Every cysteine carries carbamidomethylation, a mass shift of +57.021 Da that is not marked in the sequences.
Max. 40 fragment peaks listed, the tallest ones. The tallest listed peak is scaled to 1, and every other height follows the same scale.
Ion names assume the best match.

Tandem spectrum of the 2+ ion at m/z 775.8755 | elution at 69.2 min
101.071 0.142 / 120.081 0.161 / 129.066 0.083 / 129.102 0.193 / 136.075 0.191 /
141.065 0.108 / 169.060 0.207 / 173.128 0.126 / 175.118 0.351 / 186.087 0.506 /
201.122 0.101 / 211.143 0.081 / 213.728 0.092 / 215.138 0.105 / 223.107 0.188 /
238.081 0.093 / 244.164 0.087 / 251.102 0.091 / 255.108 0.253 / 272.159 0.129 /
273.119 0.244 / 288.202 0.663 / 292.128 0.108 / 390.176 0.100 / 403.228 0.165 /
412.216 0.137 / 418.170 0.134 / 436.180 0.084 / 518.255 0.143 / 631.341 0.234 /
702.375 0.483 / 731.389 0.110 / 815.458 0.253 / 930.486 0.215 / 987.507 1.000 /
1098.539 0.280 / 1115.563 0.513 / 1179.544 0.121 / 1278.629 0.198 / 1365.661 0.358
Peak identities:
101.071 immonium Q
136.075 immonium Y
169.060 b2-NH3
175.118 y1
186.087 b2
223.107 int SY-CO
251.102 int SY
255.108 b3-H2O
273.119 b3
288.202 y2
292.128 int YQ
403.228 y3
418.170 b4-H2O
436.180 b4
518.255 y4
631.341 y5
702.375 y6
815.458 y7
930.486 y8
987.507 y9
1098.539 y10-NH3
1115.563 y10
1278.629 y11
1365.661 y12
Plausible peptides:
1) GQSYQGDIALDDIR, probability 99%
Modified residues: none
Elemental formula: C65H103N19O25
Theoretical neutral mass: 1549.7372 Da
Precursor mass error: -0.5 ppm
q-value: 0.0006
Precursor neutral mass: 1549.736 Da

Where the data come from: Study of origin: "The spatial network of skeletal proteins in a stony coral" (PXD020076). The sample was sourced from Stylophora pistillata. Recorded for this sample: material: skeleton (cleaned skeletal powder); treatment: BS3 cross-linking; extract: EDTA-insoluble skeletal organic matrix. The protease used was trypsin. Measurements were performed with Q Exactive HF as the instrument.